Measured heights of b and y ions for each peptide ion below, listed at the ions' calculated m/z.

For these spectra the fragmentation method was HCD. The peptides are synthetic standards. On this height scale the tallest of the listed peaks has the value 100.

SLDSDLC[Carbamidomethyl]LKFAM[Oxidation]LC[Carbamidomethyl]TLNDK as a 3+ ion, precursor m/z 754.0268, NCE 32
1) 147.113 21 y1
2) 201.123 100 b2
3) 262.140 22 y2
4) 316.150 43 b3
5) 376.183 39 y3
6) 403.182 13 b4
7) 489.267 19 y4
8) 518.209 8 b5
9) 590.314 32 y5
10) 631.293 3 b6
11) 678.836 17 y11(2+)
12) 735.378 20 y12(2+)
13) 750.345 35 y6
14) 815.393 39 y13(2+)
15) 863.429 31 y7
16) 871.936 28 y14(2+)
17) 886.407 3 b15(2+)
18) 904.408 5 b8
19) 929.449 21 y15(2+)
20) 972.965 39 y16(2+)
21) 1010.465 15 y8
22) 1030.479 89 y17(2+)
23) 1032.503 4 b9
24) 1081.502 28 y9
25) 1179.571 6 b10
26) 1228.570 35 y10
27) 1250.609 4 b11
28) 1356.665 16 y11
29) 1469.749 4 y12
30) 1629.780 3 y13

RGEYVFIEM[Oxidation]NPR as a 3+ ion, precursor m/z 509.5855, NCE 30
1) 175.119 3 y1
2) 272.172 14 y2
3) 343.172 12 b3
4) 386.215 13 y3
5) 388.192 4 y6(2+)
6) 461.726 5 y7(2+)
7) 506.236 60 b4
8) 533.250 27 y4
9) 605.304 100 b5
10) 662.293 84 y5
11) 752.373 83 b6
12) 775.377 40 y6
13) 865.457 9 b7
14) 922.445 21 y7
15) 994.499 4 b8

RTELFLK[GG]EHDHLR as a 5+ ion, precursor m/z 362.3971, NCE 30
1) 175.119 19 y1
2) 213.135 9 y3(2+)
3) 258.156 24 b2
4) 288.203 10 y2
5) 339.178 12 y5(2+)
6) 387.199 100 b3
7) 403.699 10 y6(2+)
8) 425.262 39 y3
9) 500.283 26 b4
10) 524.768 38 y7(2+)
11) 540.289 22 y4
12) 581.310 23 y8(2+)
13) 647.351 3 b5
14) 654.844 6 y9(2+)
15) 677.348 31 y5
16) 806.390 27 y6

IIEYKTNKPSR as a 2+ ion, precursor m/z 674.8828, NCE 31
1) 175.119 12 y1
2) 227.175 65 b2
3) 262.151 3 y2
4) 356.218 47 b3
5) 359.204 41 y3
6) 415.746 13 y7(2+)
7) 487.299 17 y4
8) 497.277 74 y8(2+)
9) 519.281 9 b4
10) 561.799 100 y9(2+)
11) 601.342 18 y5
12) 618.341 89 y10(2+)
13) 647.376 4 b5
14) 702.389 98 y6
15) 748.424 9 b6
16) 830.484 63 y7
17) 862.467 4 b7
18) 990.562 7 b8
19) 993.548 62 y8
20) 1122.590 91 y9
21) 1235.674 5 y10

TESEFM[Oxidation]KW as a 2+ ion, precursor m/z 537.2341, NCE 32
1) 205.097 18 y1
2) 231.098 100 b2
3) 318.130 10 b3
4) 333.192 57 y2
5) 480.228 27 y3
6) 627.296 40 y4
7) 756.339 14 y5
8) 843.371 90 y6
9) 972.413 9 y7

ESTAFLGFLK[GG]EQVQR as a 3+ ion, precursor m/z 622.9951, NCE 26
1) 175.119 13 y1
2) 217.082 8 b2
3) 303.178 18 y2
4) 318.130 3 b3
5) 389.167 2 b4
6) 402.246 16 y3
7) 451.246 29 y6(2+)
8) 507.788 26 y7(2+)
9) 530.305 22 y4
10) 536.235 1 b5
11) 581.322 18 y8(2+)
12) 609.833 97 y9(2+)
13) 659.347 43 y5
14) 666.375 100 y10(2+)
15) 739.909 83 y11(2+)
16) 775.428 28 y12(2+)
17) 825.952 22 y13(2+)
18) 869.468 5 y14(2+)
19) 901.485 18 y6
20) 1014.569 8 y7
21) 1161.637 2 y8
22) 1218.659 7 y9

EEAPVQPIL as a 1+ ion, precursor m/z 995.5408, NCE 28
1) 245.186 16 y2
2) 259.092 5 b2
3) 330.130 18 b3
4) 342.239 61 y3
5) 427.182 9 b4
6) 470.297 38 y4
7) 526.251 28 b5
8) 654.309 100 b6
9) 666.419 84 y6
10) 737.456 26 y7
11) 751.362 9 b7
12) 864.446 15 b8

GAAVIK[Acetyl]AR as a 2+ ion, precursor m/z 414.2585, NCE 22
1) 129.066 12 b2
2) 175.119 2 y1
3) 200.103 34 b3
4) 246.156 7 y2
5) 265.176 10 y4(2+)
6) 299.171 20 b4
7) 314.711 13 y5(2+)
8) 350.229 11 y6(2+)
9) 412.255 4 b5
10) 416.262 33 y3
11) 529.346 100 y4
12) 582.361 1 b6
13) 628.414 29 y5
14) 699.451 17 y6

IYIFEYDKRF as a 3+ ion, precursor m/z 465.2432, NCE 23
1) 166.086 3 y1
2) 277.155 15 b2
3) 429.211 3 y6(2+)
4) 450.282 4 y3
5) 502.745 21 y7(2+)
6) 559.287 100 y8(2+)
7) 565.309 1 y4
8) 640.819 83 y9(2+)
9) 728.373 4 y5
10) 857.415 5 y6
11) 1004.484 5 y7

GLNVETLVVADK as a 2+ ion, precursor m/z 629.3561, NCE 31
1) 147.113 9 y1
2) 171.113 26 b2
3) 262.140 14 y2
4) 285.156 55 b3
5) 333.177 26 y3
6) 384.224 8 b4
7) 432.245 33 y4
8) 513.267 2 b5
9) 531.314 18 y5
10) 644.398 18 y6
11) 745.445 50 y7
12) 874.488 100 y8
13) 973.556 33 y9
14) 1087.599 24 y10